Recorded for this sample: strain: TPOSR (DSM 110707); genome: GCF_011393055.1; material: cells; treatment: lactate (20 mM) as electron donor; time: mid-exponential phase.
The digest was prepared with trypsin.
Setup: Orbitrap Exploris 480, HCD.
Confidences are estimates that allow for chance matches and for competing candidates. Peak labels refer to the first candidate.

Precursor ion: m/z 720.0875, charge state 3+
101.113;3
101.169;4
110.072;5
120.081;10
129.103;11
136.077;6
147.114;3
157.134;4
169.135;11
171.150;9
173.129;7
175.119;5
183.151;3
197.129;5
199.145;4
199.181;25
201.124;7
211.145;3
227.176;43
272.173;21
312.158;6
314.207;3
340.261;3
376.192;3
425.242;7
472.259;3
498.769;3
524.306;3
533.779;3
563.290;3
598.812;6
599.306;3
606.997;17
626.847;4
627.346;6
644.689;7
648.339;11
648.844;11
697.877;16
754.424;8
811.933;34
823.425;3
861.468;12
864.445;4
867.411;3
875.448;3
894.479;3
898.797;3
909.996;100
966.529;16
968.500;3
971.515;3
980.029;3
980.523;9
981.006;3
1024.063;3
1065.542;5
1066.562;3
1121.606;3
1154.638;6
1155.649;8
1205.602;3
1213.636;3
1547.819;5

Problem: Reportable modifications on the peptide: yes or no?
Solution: The answer is no.

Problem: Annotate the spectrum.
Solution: 175.12 (y1 +R) | 272.17 (y2 +P) | 472.26 (y4 +AE) | 498.77 (y9++) | 563.29 (y10++ +E) | 598.81 (y11++ +A) | 648.34 (y12++ +V) | 697.88 (y13++ +V) | 754.42 (y14++ +L) | 811.93 (y15++ +D) | 861.47 (y16++ +V) | 910.00 (y17++ +P) | 607.00 (y17+++) | 966.53 (y18++ +L) | 644.69 (y18+++) | 227.18 (b2 +LL) | 340.26 (b3 +L) | 199.18 (a2) | 169.14 (int(PV-CO)) | 171.15 (int(VV-CO)) | 183.15 (int(LP-CO)) | 197.13 (int(PV)) | 199.15 (int(VV)) | 211.15 (int(LP)) | 312.16 (int(PVD)) | 425.24 (int(LPVD)) | 648.84 (y12++ isotope)

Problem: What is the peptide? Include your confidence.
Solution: LLLPVDLVVAEAARPEAEPR [high, 90%]